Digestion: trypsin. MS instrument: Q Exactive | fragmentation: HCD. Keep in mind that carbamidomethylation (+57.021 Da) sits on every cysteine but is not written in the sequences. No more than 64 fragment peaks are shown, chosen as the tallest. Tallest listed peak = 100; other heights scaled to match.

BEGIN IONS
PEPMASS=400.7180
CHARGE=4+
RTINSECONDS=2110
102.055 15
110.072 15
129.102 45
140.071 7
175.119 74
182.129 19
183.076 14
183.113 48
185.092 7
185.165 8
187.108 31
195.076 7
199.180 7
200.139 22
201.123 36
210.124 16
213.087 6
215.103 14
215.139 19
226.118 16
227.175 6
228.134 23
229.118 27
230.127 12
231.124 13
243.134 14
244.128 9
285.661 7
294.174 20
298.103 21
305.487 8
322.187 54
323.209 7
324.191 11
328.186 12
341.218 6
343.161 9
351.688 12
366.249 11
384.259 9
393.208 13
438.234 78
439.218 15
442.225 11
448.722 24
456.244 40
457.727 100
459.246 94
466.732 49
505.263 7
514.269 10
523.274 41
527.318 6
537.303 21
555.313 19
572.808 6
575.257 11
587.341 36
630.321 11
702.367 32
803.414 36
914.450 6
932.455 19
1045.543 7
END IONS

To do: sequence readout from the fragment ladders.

The neutral mass is 1598.843 Da for the 4+ precursor at m/z 400.7180.

y ions, from the C-terminus, starting at water plus a proton (19.018):
y1 175.119: +156.101 = R
y2 322.187: +147.068 = F
y3 459.246: +137.059 = H
y4 587.341: +128.095 = K
y5 702.367: +115.026 = D
y6 803.414: +101.047 = T
y7 932.455: +129.041 = E
y8 1045.543: +113.088 = L/I
Final y -> MH+: 554.31 = a stretch of undetermined residues

Beginning at a proton (1.007), read the b ions from the N-terminus:
b2 228.134: +227.127 = maybe A + R, or L/I + N, or Q + V; order not shown
b3 341.218: +113.084 = L/I
b4 456.244: +115.026 = D
b5 555.313: +99.069 = V

That gives {227.127}LDVLETDKHFR; these steps do not settle the rest. L = Leu or Ile.

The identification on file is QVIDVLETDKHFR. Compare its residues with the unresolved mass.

QV weighs 227.127, for the gap of 227.127.
Whole peptide: calculated 1598.842 Da, measured 1598.843.

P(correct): 99%
Fragment ions:
102.055,imm. E
110.072,imm. H
175.119,y1
187.108,int. DV-CO
200.139,a2
201.123,int. ID-CO
210.124,b2-H2O
215.103,int. DV
215.139,int. LE-CO
228.134,b2
229.118,int. ID
230.127,y3²⁺
243.134,int. LE
244.128,int. DK
285.661,y4-NH3²⁺
294.174,y4²⁺
322.187,y2
323.209,b3-H2O
324.191,b3-NH3
328.186,int. VID
341.218,b3
351.688,y5²⁺
393.208,y6-H2O²⁺
438.234,b4-H2O
439.218,b4-NH3
456.244,b4
457.727,y7-H2O²⁺
459.246,y3
466.732,y7²⁺
514.269,y8-H2O²⁺
523.274,y8²⁺
527.318,a5
537.303,b5-H2O
555.313,b5
572.808,y9²⁺
587.341,y4
630.321,y10²⁺
702.367,y5
803.414,y6
914.450,y7-H2O
932.455,y7
1045.543,y8